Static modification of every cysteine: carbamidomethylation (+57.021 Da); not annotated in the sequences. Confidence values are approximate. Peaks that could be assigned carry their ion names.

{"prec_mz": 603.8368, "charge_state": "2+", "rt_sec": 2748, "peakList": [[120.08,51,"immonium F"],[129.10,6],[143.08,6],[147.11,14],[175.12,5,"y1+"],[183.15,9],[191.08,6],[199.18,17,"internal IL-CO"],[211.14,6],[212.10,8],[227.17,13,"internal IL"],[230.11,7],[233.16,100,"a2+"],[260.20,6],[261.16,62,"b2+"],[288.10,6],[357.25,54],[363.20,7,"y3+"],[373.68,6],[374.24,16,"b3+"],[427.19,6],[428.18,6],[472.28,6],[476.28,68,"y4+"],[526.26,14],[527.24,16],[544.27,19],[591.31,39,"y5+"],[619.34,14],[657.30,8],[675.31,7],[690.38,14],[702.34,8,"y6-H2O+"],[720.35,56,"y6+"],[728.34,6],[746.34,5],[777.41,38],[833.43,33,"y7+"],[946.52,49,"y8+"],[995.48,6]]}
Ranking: {"FILLEN[Deamidated]LTSR": "99%"}
Formula: C55H91N13O17 | Error: -5.4 ppm | Backbone bonds with an ion: 7 of 9 | Species: Homo sapiens | Observed mass: 1205.659 Da | Order not shown by the fragments: F1-I2, T8-S9

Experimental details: Sample from Homo sapiens. The digestion used trypsin. Fragmentation technique: HCD.